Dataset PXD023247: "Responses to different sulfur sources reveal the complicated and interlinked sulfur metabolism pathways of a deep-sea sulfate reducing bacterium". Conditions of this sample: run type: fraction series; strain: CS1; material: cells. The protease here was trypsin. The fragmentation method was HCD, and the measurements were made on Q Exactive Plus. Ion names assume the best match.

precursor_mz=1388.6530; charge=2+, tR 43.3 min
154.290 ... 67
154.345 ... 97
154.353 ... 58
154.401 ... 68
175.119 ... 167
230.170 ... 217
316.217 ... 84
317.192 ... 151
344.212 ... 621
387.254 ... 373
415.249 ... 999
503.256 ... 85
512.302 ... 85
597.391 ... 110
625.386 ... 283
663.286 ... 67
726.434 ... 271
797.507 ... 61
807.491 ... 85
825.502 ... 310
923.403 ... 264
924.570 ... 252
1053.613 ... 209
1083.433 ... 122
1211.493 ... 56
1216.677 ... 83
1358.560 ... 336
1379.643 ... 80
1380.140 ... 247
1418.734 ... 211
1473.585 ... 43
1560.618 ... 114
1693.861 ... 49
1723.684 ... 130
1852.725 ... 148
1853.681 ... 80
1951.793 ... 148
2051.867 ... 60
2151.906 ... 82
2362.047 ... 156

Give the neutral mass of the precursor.
(m/z − 1.00728) × 2 = 2775.291 Da.

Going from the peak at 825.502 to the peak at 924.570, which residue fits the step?
The peaks are 99.068 apart, matching valine (V) with residue mass 99.068.

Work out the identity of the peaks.
175.119 [y1] | 230.170 [intact tag] | 316.217 [a1] | 317.192 [y3] | 344.212 [b1] | 387.254 [a2] | 415.249 [b2] | 503.256 [y5] | 512.302 [b3] | 597.391 [a4] | 625.386 [b4] | 663.286 [y6] | 726.434 [b5] | 797.507 [a6] | 807.491 [b6-H2O] | 825.502 [b6] | 923.403 [y8] | 924.570 [b7] | 1053.613 [b8] | 1083.433 [y9] | 1211.493 [y10] | 1216.677 [b9] | 1358.560 [y11] | 1379.643 [parent-H2O(2+)] | 1380.140 [parent-NH3(2+)] | 1418.734 [b11] | 1473.585 [y12] | 1560.618 [y13] | 1693.861 [b13] | 1723.684 [y14] | 1852.725 [y15] | 1951.793 [y16] | 2151.906 [y18] | 2362.047 [y20]

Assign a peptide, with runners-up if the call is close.
(+229.16)-NAPITVVEYSDFQC(+57.02)PYC(+57.02)GEAAR
Match probability: 99%
Alternative assignments: none close

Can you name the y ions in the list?
y1, y3, y5, y6, y8, y9, y10, y11, y12, y13, y14, y15, y16, y18 and y20.

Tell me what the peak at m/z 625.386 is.
It is b4 at m/z 625.386: the first 4 residues (NAPI), charge 1+.

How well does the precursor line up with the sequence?
Theory gives m/z 1388.6490; the error is then +2.8 ppm.

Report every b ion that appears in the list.
b1, b2, b3, b4, b5, b6, b7, b8, b9, b11 and b13.